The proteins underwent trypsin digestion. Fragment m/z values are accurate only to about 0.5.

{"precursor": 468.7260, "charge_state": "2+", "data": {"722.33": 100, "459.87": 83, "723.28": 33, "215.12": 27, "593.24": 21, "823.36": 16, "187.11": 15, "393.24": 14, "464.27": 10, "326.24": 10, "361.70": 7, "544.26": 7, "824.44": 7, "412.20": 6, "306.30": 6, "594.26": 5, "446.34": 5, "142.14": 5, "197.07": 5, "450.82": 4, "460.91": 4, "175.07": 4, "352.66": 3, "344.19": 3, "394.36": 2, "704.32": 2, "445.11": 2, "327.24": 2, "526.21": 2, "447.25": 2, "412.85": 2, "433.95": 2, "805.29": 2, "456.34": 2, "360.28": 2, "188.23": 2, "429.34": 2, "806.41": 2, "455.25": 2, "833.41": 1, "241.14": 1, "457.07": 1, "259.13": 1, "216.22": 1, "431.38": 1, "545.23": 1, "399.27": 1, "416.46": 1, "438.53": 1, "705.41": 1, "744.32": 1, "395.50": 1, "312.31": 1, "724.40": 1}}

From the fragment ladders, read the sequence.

Converting the precursor at m/z 468.7260 (2+) to neutral mass gives 935.437 Da.

With water plus a proton (19.018) as the starting point, the y ladder from the C-terminus reads:
y1 175.07: +156.05 = R
y2 306.30: +131.23 = M
y3 393.24: +86.94 = S
y4 464.27: +71.03 = A
y5 593.24: +128.97 = E
y6 722.33: +129.09 = E
y7 823.36: +101.03 = T
Subtracting the last y ion from MH+: 113.08 = L/I

Start at 1.007 (a proton) and follow the b series from the N-terminus:
b2 215.12: +214.11 = tentatively D + V, or L/I + T, order unknown
b3 344.19: +129.07 = E
b5 544.26: +200.07 = tentatively A + E, or L/I + S, or T + V, order unknown
Subtracting water and the last b ion from MH+: 374.17 = an unresolved gap

Matched peptide: ITEEASMR. Calculated mass: 935.438 Da. The masses do not tell L from I, so that choice is not read from the ladders.

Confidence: 0.99
Peak labels: {"y1": 175.07, "a2": 187.11, "b2-18": 197.07, "b2": 215.12, "y2": 306.30, "b3-18": 326.24, "b3": 344.19, "y6-18^2+": 352.66, "y6^2+": 361.70, "y3": 393.24, "y3 isotope": 394.36, "y7^2+": 412.20, "y4-18": 446.34, "parent-18^2+": 459.87, "y4": 464.27, "b5-18": 526.21, "b5": 544.26, "b5 isotope": 545.23, "y5": 593.24, "y5 isotope": 594.26, "y6-18": 704.32, "y6-18 isotope": 705.41, "y6": 722.33, "y6 isotope": 723.28, "y7": 823.36, "y7 isotope": 824.44}